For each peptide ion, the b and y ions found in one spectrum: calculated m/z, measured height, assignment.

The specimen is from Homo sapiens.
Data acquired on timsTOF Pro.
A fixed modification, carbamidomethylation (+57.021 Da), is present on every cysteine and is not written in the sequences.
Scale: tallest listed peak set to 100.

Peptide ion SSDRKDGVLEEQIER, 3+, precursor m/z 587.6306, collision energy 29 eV
304.16 78 y2
417.25 78 y3
423.21 79 b8^2
479.75 100 b9^2
672.82 98 b12^2
674.35 24 y5
689.32 32 b6
746.34 62 b7
803.39 45 y6
845.41 79 b8

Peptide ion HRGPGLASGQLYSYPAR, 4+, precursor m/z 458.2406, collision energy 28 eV
309.68 49 b6^2
343.21 56 y3
345.20 98 b7^2
388.71 53 b8^2
417.22 98 b9^2
435.23 42 y7^2
481.25 61 b10^2
499.26 40 y8^2
505.26 76 b5
506.27 42 y4
537.79 57 b11^2
571.29 22 y10^2
593.30 100 y5
618.35 45 b6
619.33 38 b12^2
689.38 57 b7
744.37 30 b14^2
756.37 71 y6
776.42 45 b8
833.44 6 b9
869.45 60 y7
961.50 36 b10

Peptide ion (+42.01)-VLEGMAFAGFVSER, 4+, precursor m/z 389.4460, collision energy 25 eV
304.16 48 y2
383.20 61 y7^2
391.19 52 y3
637.33 55 y5
694.35 100 y6
765.39 76 y7
912.46 7 y8

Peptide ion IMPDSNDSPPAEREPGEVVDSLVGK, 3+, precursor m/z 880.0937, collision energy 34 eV
457.21 56 b4
503.32 60 y5
550.30 56 y11^2
618.35 60 y6
658.29 27 b6
692.88 90 y13^2
757.40 39 y14^2
816.48 53 y8
841.44 69 y16^2
889.97 66 y17^2
933.48 56 y18^2
991.00 47 y19^2
1054.45 60 b10
1099.60 28 y11
1149.05 33 y22^2
1197.57 100 y23^2

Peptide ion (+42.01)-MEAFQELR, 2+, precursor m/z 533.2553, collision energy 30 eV
288.20 32 y2
303.10 36 b2
374.14 4 b3
417.25 59 y3
545.30 24 y4
692.37 100 y5
763.41 78 y6
892.45 20 y7

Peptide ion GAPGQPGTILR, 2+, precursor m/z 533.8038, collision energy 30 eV
283.14 39 b4
288.20 25 y2
401.29 30 y3
411.20 28 b5
502.33 21 y4
559.36 38 y5
656.41 100 y6
666.32 6 b8
779.40 8 b9
784.47 8 y7
841.49 15 y8
938.54 8 y9

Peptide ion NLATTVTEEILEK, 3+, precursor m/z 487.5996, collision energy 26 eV
389.24 73 y3
502.32 12 y4
631.37 57 y5
760.41 46 y6
861.46 100 y7

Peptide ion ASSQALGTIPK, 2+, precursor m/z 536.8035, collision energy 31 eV
244.17 64 y2
357.25 84 y3
445.20 68 b5
458.30 35 y4
515.32 56 y5
628.40 100 y6
699.44 82 y7
914.53 42 y9
1001.56 34 y10

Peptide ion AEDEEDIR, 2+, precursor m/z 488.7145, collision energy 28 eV
201.09 46 b2
288.20 45 y2
316.11 41 b3
403.23 41 y3
532.27 35 y4
661.32 80 y5
776.34 100 y6
905.38 49 y7

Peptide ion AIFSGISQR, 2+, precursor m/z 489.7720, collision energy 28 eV
303.18 22 y2
332.20 28 b3
390.21 32 y3
419.23 35 b4
503.29 35 y4
560.32 53 y5
647.35 91 y6
794.42 100 y7
907.50 22 y8

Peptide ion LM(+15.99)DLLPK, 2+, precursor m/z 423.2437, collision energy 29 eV
244.17 100 y2
357.25 88 y3
376.15 88 b3
489.24 71 b4
585.36 79 y5
602.32 35 b5
732.40 73 y6

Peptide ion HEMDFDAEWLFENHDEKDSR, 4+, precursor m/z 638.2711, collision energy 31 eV
262.15 40 y2
377.18 59 y3
513.18 23 b4
565.25 57 y9^2
634.32 28 y5
638.78 69 y10^2
660.24 32 b5
695.32 94 y11^2
749.34 22 y6
775.27 62 b6
788.36 100 y12^2
846.31 54 b7
975.35 26 b8